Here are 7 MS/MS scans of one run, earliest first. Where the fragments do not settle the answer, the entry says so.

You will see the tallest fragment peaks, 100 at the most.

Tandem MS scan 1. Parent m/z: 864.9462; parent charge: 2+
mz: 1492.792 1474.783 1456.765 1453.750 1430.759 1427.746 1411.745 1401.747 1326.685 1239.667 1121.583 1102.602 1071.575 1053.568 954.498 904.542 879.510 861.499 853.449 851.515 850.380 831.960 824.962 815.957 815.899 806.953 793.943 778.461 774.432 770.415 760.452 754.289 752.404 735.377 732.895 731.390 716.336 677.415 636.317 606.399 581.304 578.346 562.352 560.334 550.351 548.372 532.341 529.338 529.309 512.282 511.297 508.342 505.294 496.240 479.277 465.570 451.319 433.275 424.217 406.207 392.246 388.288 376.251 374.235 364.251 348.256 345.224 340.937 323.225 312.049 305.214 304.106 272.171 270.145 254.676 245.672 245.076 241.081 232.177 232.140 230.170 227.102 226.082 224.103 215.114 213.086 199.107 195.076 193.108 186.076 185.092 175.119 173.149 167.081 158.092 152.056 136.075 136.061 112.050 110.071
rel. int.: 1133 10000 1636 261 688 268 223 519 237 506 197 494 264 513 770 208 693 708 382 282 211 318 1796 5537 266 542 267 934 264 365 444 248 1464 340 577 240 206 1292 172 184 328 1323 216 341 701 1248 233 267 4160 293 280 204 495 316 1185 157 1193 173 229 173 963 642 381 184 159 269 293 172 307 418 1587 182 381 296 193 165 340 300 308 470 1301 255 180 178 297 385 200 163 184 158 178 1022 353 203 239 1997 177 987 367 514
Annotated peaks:
y1-NH3 158.092
y1 175.119
y2-NH3 215.114
y2 232.140
whole tag 305.214
y3 345.224
a1 364.251
b1 392.246
b2 479.277
y5-H2O 511.297
y5-NH3 512.282
y5 529.309
a3 550.351
b3-H2O 560.334
b3 578.346
b4 677.415
y8-H3PO4 752.404
b5-H2O 760.452
b5 778.461
precursor-H3PO4++ 815.957
y8 850.380
a6 851.515
y9-H3PO4 853.449
b6-H2O 861.499
b6 879.510
y10-H3PO4 954.498
y11-H3PO4 1053.568
b9-H3PO4 1102.602
y13-H3PO4 1239.667
Rank 1: (+304.21)-SSVVTTPGS(+79.97)PSLGR
Match confidence: high, 99%
Mods: a TMTpro tag on the N-terminus and phosphorylation on S9; Theoretical neutral mass: 1727.8780 Da; Error: -0.1 ppm; Backbone bonds with an ion: 10 of 13; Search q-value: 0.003; Source protein: Tensin-1 (Tns1, E9Q0S6)

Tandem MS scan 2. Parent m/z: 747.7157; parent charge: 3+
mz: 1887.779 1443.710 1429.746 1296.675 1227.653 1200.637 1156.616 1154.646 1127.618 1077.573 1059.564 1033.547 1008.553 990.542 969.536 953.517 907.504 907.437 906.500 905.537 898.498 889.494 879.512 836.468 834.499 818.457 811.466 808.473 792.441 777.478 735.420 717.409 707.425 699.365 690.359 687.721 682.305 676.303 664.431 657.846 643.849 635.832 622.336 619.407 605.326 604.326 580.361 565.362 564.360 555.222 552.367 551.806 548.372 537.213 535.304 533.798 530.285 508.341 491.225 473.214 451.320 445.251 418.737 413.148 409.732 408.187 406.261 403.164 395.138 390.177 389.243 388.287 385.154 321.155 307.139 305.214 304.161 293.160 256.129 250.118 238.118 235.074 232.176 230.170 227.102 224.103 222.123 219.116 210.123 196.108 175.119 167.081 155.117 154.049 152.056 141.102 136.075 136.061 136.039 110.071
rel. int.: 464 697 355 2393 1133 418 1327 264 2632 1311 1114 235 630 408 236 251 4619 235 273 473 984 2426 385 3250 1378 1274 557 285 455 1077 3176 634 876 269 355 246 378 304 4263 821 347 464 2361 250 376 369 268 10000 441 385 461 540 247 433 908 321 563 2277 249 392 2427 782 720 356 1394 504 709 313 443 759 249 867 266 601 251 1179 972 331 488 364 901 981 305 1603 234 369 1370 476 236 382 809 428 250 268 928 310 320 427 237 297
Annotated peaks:
int(SM(+15.99)) 235.074
int(PAS-H2O) 238.118
int(PAS) 256.129
whole tag 305.214
int(PASM(+15.99)) 403.164
b1 406.261
y1 451.320
y2 508.341
y8++ 533.798
b2 535.304
y3 565.362
b3-H2O 604.326
b3 622.336
y4 664.431
a4 707.425
b4-H2O 717.409
b4 735.420
a5 808.473
y5 811.466
b5-H2O 818.457
y6-CH4SO 834.499
b5 836.468
a6 879.512
b6-H2O 889.494
y6 898.498
y7-CH4SO 905.537
b6 907.504
y7 969.536
b7-H2O 990.542
b7 1008.553
b8-H3PO4 1077.573
Rank 1: (+304.21)-TESITATS(+79.97)PASM(+15.99)VGGK(+304.21)
Match confidence: high, 99%
Mods: a TMTpro tag on the N-terminus, phosphorylation on S8, oxidation on M12 and a TMTpro tag on K16; Theoretical neutral mass: 2240.1257 Da; Error: -0.2 ppm; Backbone bonds with an ion: 15 of 15; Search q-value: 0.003; Source protein: Insulin receptor substrate 1 (Irs1, P35569)

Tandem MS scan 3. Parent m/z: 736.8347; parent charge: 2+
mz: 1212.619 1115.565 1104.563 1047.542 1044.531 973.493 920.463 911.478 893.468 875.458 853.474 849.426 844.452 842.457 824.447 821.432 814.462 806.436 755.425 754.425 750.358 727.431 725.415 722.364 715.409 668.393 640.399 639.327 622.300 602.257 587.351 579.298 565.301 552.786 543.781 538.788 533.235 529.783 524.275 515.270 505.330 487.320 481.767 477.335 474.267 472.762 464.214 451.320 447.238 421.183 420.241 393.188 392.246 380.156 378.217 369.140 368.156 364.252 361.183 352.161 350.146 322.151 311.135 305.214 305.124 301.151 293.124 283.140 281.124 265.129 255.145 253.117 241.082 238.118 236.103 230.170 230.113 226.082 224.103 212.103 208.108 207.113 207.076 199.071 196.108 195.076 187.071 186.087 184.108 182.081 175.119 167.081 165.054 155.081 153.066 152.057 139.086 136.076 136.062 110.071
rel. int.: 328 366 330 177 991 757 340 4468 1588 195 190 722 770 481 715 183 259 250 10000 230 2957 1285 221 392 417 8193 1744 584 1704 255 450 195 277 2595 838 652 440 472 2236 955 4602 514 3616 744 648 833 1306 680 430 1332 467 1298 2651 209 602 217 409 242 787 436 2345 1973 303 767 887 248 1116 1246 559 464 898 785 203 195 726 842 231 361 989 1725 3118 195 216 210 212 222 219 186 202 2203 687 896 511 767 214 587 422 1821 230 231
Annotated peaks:
Y immonium 136.076
y1 182.081
int(GGA) 186.087
int(PGG) 212.103
y2 253.117
int(PGGA) 283.140
whole tag 305.214
a1 364.252
b1 392.246
y5 464.214
a2 477.335
b2-H2O 487.320
b2 505.330
y6-H3PO4 533.235
a3 640.399
b3 668.393
a4 727.431
b4 755.425
a5 814.462
b5-H2O 824.447
b5 842.457
b6-H3PO4 911.478
Rank 1: (+304.21)-SLYSSS(+79.97)PGGAY
Match confidence: high, 99%
Mods: a TMTpro tag on the N-terminus and phosphorylation on S6; Theoretical neutral mass: 1471.6557 Da; Error: -0.6 ppm; Backbone bonds with an ion: 8 of 10; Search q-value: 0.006; Source protein: Vimentin (Vim, P20152)

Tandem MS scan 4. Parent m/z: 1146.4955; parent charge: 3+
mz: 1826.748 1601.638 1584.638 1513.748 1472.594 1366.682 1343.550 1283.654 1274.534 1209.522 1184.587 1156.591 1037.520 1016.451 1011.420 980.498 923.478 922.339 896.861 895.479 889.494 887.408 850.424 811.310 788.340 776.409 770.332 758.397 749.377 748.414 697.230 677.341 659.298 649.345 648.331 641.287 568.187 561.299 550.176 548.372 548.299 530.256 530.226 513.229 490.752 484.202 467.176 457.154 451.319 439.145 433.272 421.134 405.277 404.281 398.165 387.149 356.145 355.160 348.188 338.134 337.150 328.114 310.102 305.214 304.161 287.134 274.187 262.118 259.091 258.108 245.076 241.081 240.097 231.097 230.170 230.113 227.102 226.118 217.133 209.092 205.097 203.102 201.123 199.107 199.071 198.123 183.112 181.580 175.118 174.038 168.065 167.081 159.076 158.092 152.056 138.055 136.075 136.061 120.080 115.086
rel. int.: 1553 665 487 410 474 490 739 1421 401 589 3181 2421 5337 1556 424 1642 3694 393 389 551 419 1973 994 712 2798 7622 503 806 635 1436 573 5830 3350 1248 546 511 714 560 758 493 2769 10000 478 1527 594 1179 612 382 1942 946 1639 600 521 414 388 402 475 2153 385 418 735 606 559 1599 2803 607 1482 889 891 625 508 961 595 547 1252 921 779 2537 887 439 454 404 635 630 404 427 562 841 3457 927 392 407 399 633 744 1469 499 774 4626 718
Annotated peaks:
F immonium 120.080
y1-NH3 158.092
y1 175.118
int(VT-H2O) 183.112
int(PQ-CO) 198.123
int(EP-CO) 199.107
int(VT) 201.123
int(TE-CO) 203.102
int(FG) 205.097
int(EP-H2O) 209.092
int(PQ) 226.118
int(EP) 227.102
int(QE-CO) 230.113
int(TE) 231.097
int(QE-H2O) 240.097
int(EE-H2O) 241.081
int(DE) 245.076
int(QE) 258.108
int(EE) 259.091
int(FGG) 262.118
y2-NH3 287.134
y2 304.161
whole tag 305.214
int(EPQ-H2O) 337.150
int(EEP-H2O) 338.134
int(FVT) 348.188
int(EPQ) 355.160
int(EEP) 356.145
int(QEE) 387.149
a1 405.277
b1 433.272
int(EPQE) 484.202
y4-NH3 513.229
y4 530.256
b2 548.299
y5-H2O 641.287
a3 649.345
y5 659.298
b3 677.341
a4 748.414
b4-H2O 758.397
y6-H2O 770.332
b4 776.409
y6 788.340
y7 887.408
a5 895.479
b5 923.478
b6 980.498
y8 1016.451
b7 1037.520
a8 1156.591
b8 1184.587
y10 1274.534
b9 1283.654
y11-H3PO4 1343.550
b10-H2O 1366.682
y12-H3PO4 1472.594
b11 1513.748
y13-H3PO4 1601.638
y15-H3PO4 1826.748
Rank 1: (+304.21)-QDEVFGGFVTEPQEES(+79.97)EEEVEEPEER
Match confidence: high, 99%
Mods: a TMTpro tag on the N-terminus and phosphorylation on S16; Theoretical neutral mass: 3436.4680 Da; Error: -1.0 ppm; Backbone bonds with an ion: 18 of 25; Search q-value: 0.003; Source protein: Ras GTPase-activating protein-binding protein 1 (G3bp1, P97855)

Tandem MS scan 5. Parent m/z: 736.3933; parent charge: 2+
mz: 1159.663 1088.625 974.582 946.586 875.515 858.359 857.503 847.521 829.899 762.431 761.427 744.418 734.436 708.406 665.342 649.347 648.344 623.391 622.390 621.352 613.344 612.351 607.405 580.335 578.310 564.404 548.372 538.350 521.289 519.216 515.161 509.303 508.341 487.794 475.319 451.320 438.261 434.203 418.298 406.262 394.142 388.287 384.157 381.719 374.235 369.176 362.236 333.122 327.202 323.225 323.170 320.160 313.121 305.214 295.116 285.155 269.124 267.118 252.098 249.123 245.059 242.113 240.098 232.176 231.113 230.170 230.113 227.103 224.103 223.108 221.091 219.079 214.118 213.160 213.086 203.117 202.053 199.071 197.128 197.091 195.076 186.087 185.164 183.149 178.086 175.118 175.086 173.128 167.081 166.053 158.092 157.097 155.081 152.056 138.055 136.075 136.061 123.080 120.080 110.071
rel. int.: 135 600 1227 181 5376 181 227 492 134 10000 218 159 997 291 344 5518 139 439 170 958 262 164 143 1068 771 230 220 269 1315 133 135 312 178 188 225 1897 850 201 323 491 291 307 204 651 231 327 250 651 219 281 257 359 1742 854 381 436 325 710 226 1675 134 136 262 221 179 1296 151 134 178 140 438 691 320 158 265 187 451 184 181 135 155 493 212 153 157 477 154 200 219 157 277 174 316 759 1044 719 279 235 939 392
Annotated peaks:
F immonium 120.080
int(NA-CO) 158.092
int(LV-CO) 185.164
int(NA) 186.087
int(LV) 213.160
int(VN) 214.118
int(AM(+15.99)) 219.079
y2-CH4SO 249.123
int(VNA) 285.155
whole tag 305.214
y2 313.121
y3-CH4SO 320.160
int(LVN) 327.202
int(NAM(+15.99)) 333.122
y3 384.157
b1 406.262
y4-CH4SO 434.203
b2 521.289
b3 578.310
a4 621.352
b4 649.347
a5 734.436
b5-H2O 744.418
b5 762.431
a6 847.521
b6-H2O 857.503
b6 875.515
a7 946.586
b7 974.582
b8 1088.625
b9 1159.663
Rank 1: (+304.21)-TDGALLVNAM(+15.99)F
Match confidence: high, 99%
Mods: a TMTpro tag on the N-terminus and oxidation on M10; Theoretical neutral mass: 1470.7713 Da; Error: +0.5 ppm; Backbone bonds with an ion: 9 of 10; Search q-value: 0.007; Source protein: Serpin H1 (Serpinh1, P19324)

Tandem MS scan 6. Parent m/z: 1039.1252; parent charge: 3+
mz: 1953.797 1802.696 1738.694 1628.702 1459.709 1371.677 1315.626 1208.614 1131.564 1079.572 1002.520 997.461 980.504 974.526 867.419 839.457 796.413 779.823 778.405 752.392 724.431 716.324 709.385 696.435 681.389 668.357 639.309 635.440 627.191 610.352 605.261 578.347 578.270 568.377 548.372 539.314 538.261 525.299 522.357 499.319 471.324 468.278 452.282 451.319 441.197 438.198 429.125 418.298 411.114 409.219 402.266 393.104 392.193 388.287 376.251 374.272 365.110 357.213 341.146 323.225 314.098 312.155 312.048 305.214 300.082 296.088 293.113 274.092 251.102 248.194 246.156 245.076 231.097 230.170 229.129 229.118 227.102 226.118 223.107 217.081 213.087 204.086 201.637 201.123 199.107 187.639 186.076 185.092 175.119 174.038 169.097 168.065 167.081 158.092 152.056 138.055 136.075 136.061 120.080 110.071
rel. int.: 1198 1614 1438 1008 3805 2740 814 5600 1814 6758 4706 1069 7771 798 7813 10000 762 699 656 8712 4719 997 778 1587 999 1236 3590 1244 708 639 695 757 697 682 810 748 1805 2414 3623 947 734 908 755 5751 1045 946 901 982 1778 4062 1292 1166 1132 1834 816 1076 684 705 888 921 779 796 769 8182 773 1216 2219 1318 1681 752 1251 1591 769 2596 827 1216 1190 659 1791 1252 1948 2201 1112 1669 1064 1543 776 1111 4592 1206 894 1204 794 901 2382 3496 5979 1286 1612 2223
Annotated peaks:
Y immonium 136.075
y1-NH3 158.092
y1 175.119
int(EV-CO) 201.123
int(TE-H2O) 213.087
int(ES) 217.081
int(SY-CO) 223.107
int(PQ) 226.118
int(EV) 229.118
y2-NH3 229.129
int(TE) 231.097
int(DE) 245.076
y2 246.156
int(SY) 251.102
int(YE) 293.113
whole tag 305.214
int(PQD) 341.146
a1 374.272
y3-NH3 392.193
b1 402.266
y3 409.219
int(PPQD) 438.198
a2 471.324
b2 499.319
y4 538.261
a3 568.377
y5 639.309
a4 696.435
b4 724.431
y6 752.392
b5 839.457
y7 867.419
a6 974.526
y8 980.504
b6 1002.520
y9 1079.572
b7 1131.564
y10 1208.614
y11 1371.677
Rank 1: (+304.21)-PPPQDYES(+79.97)DDESYEVLDLTEYAR
Match confidence: medium, 75%
Lower-ranked matches: (+304.21)-PPPQDYESDDES(+79.97)YEVLDLTEYAR (very low, 25%)
These differ only in where the modification sits.
Source protein: FUN14 domain-containing protein 1 (Fundc1, Q9DB70)

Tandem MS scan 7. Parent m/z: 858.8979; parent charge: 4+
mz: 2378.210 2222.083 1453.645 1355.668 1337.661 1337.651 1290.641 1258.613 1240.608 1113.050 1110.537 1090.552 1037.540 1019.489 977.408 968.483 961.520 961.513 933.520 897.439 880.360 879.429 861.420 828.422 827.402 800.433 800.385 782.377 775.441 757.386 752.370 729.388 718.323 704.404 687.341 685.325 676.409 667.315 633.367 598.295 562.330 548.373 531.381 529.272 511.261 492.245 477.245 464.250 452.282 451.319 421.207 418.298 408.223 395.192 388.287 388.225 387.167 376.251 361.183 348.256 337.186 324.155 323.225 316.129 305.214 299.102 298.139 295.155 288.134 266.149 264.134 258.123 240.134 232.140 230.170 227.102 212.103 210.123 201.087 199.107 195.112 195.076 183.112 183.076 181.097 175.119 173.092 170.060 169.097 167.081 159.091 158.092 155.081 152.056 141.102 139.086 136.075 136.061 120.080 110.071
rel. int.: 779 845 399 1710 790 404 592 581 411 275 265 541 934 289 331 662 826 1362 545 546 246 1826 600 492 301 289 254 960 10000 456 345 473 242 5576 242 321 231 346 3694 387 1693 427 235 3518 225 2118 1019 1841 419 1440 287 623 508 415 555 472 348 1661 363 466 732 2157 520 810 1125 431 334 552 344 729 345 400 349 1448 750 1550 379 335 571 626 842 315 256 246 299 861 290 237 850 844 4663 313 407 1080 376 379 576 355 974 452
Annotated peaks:
int(PA-CO) 141.102
y1-NH3 158.092
W immonium 159.091
int(PA) 169.097
int(EA-CO) 173.092
y1 175.119
y3++ 181.097
int(EA-H2O) 183.076
int(PP) 195.112
int(PE-CO) 199.107
int(EA) 201.087
int(PE) 227.102
y2 232.140
int(PAA) 240.134
int(WA) 258.123
int(PAP) 266.149
int(WE-CO) 288.134
int(EPA) 298.139
whole tag 305.214
int(WE) 316.129
int(PPE) 324.155
int(APPA) 337.186
a1 348.256
y3 361.183
b1 376.251
int(AWE) 387.167
int(PEPA) 395.192
int(PPAAA) 408.223
int(PPEP) 421.207
int(PPEPA) 492.245
y5-H2O 511.261
y5 529.272
b2 562.330
y6-H3PO4 598.295
b3 633.367
a4 676.409
y7-H3PO4 685.325
b4 704.404
b5 775.441
y8-H3PO4 782.377
y9-H3PO4 879.429
y8 880.360
a6 933.520
b6 961.520
y9 977.408
b9 1290.641
y15-H3PO4 1453.645
Rank 1: (+304.21)-AWAAAWEAEVPPEPAPPAAAS(+79.97)PPSS(+79.97)PAEGR at M+1
Match confidence: fairly high, 90%
Lower-ranked matches: (+304.21)-AWAAAWEAEVPPEPAPPAAAS(+79.97)PPS(+79.97)SPAEGR at M+1 (very low, 5%)
These differ only in where the modification sits.
Mods: a TMTpro tag on the N-terminus, phosphorylation on S21 and phosphorylation on S25; Theoretical neutral mass: 3430.5597 Da; Backbone bonds with an ion: 13 of 29; Source protein: Dapper homolog 3 (Dact3, Q0PHV7)

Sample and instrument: The material is from Mus musculus. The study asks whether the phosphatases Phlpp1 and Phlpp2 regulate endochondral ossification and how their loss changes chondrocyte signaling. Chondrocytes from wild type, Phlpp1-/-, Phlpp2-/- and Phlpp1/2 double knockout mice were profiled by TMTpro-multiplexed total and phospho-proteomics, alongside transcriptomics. The sample: material: chondrocytes; extract: phosphopeptide enriched (Fe-NTA); fraction: 07. Protease: trypsin. The instrument used was Orbitrap Fusion Lumos.